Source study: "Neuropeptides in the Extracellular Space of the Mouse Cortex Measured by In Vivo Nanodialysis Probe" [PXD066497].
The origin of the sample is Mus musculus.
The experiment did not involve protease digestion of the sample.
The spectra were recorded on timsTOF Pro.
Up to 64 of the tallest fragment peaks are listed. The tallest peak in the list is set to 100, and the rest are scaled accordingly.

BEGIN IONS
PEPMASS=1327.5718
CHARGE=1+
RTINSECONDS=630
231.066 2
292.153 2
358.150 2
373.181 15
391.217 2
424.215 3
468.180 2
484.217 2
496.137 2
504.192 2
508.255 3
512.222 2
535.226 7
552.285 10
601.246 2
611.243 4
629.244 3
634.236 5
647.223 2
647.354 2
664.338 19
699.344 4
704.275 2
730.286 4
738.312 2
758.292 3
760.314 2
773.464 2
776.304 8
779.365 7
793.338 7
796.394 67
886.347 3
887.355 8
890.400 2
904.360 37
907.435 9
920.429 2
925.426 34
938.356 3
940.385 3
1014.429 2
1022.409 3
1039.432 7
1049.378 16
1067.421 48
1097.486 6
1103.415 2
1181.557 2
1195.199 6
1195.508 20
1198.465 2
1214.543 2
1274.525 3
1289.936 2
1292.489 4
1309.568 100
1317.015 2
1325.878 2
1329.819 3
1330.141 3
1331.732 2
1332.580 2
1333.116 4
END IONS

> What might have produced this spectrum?
  ETGDEPFQYKN (confidence 0.99)

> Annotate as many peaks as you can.
y(3) 424.215, y(4) 552.285, y(5) 699.344, y(6) 796.394, y(7) 925.426, y(9) 1097.486, b(6) 629.244, b(7) 776.304, b(8) 904.360, b(9) 1067.421, b(10) 1195.508, y(6)-NH3 779.365, y(7)-H2O 907.435, b(7)-H2O 758.292, b(8)-H2O 886.347, b(8)-NH3 887.355, a(6) 601.246, a(9) 1039.432, prec-H2O 1309.568, int. PFQYK 664.338

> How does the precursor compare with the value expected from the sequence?
theoretical_mz=1327.5801; error=-6.2 ppm.

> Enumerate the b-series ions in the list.
b6, b7, b8, b9 and b10.

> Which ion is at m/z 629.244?
m/z 629.244, ion b(6), the first 6 residues (ETGDEP), charge 1+.